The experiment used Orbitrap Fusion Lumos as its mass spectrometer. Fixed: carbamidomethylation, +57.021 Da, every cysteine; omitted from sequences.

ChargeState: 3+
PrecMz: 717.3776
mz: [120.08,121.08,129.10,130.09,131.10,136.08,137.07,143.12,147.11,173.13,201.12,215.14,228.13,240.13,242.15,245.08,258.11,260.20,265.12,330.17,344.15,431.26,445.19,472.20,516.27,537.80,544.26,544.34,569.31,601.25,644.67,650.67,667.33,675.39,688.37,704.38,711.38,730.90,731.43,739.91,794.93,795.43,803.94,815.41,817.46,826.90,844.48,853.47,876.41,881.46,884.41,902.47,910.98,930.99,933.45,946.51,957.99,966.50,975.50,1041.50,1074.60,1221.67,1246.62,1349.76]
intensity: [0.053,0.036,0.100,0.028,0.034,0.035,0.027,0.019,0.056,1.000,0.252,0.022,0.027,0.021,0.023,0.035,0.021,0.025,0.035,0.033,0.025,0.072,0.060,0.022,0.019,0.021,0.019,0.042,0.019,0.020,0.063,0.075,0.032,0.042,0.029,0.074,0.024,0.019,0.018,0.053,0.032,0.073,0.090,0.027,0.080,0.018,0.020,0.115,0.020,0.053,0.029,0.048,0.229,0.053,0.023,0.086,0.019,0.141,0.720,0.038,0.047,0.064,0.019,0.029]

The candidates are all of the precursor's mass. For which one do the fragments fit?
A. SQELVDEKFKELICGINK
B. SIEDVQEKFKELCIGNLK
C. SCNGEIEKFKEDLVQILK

Choose B, SIEDVQEKFKELCIGNLK.

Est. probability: 99%
Annotated peaks: 120.08 is imm F | 129.10 is y(1)-H2O | 130.09 is y(1)-NH3 | 147.11 is y(1) | 173.13 is a(2) | 201.12 is b(2) | 228.13 is int VQ | 245.08 is int ED | 258.11 is int QE | 260.20 is y(2) | 330.17 is b(3) | 344.15 is int EDV | 431.26 is y(4) | 445.19 is b(4) | 472.20 is int EDVQ | 516.27 is a(5) | 537.80 is y(9)²⁺ | 544.26 is b(5) | 544.34 is y(5) | 650.67 is y(16)³⁺ | 667.33 is b(11)²⁺ | 675.39 is y(11)²⁺ | 688.37 is y(17)³⁺ | 704.38 is y(6) | 711.38 is prec-H2O³⁺ | 730.90 is y(12)-H2O²⁺ | 739.91 is y(12)²⁺ | 794.93 is y(13)-H2O²⁺ | 795.43 is y(13)-NH3²⁺ | 803.94 is y(13)²⁺ | 817.46 is y(7) | 853.47 is y(14)²⁺ | 902.47 is y(15)-NH3²⁺ | 910.98 is y(15)²⁺ | 946.51 is y(8) | 966.50 is y(16)-H2O²⁺ | 975.50 is y(16)²⁺ | 1074.60 is y(9) | 1221.67 is y(10) | 1349.76 is y(11)